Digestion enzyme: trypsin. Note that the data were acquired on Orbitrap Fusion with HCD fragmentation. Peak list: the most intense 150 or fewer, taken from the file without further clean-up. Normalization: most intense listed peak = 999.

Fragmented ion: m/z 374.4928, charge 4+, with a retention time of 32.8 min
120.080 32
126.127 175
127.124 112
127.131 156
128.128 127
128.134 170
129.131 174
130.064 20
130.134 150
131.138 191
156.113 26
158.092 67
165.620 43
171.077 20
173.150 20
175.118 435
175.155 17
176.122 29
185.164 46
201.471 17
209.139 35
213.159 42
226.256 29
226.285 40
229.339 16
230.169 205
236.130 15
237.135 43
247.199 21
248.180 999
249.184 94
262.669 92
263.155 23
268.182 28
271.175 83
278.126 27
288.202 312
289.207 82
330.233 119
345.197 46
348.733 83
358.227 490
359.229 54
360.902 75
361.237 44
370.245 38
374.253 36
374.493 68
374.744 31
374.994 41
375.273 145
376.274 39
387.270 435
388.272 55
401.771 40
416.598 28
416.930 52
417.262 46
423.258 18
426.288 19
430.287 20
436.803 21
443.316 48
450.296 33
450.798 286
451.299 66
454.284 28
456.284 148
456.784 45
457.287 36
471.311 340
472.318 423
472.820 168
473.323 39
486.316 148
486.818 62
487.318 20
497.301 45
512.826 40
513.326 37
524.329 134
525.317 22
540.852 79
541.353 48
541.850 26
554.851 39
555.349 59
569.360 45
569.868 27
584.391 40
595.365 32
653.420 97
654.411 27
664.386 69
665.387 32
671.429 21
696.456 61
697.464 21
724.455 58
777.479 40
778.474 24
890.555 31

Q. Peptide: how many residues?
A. The peptide has 8 residues.

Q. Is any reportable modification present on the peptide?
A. Yes, as follows: a TMT 6/10/11-plex tag on the N-terminus and a TMT 6/10/11-plex tag on K6.

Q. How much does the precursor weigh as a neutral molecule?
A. 1493.942 Da, found by subtracting 1.00728 from the m/z and multiplying the difference by 4.

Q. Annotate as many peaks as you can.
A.
mz,ion
175.118,y1+ +R
288.202,y2+ +I
456.284,y5++ +HEK(tmt)
512.826,y6++ +L
358.227,b1+ +(tmt)-Q
471.311,b2+ +L
584.391,b3+ +L
158.092,y1-NH3+
271.175,y2-NH3+
454.284,b2-NH3+
330.233,a1+
443.316,a2+
374.493,precursor++++
230.169,intact tag
126.127,tag reporter
127.124,tag reporter
127.131,tag reporter
128.128,tag reporter
128.134,tag reporter
129.131,tag reporter
130.134,tag reporter
131.138,tag reporter
176.122,y1+ M+1
289.207,y2+ M+1
359.229,b1+ M+1
374.744,precursor++++ M+1
374.994,precursor++++ M+2
456.784,y5++ M+1
457.287,y5++ M+2
513.326,y6++ M+1

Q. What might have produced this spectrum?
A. (tmt)-QLLHEK(tmt)IR
Match confidence: 0.95

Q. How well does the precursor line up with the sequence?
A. The m/z should be 374.4935 in theory, so the error is -1.8 ppm.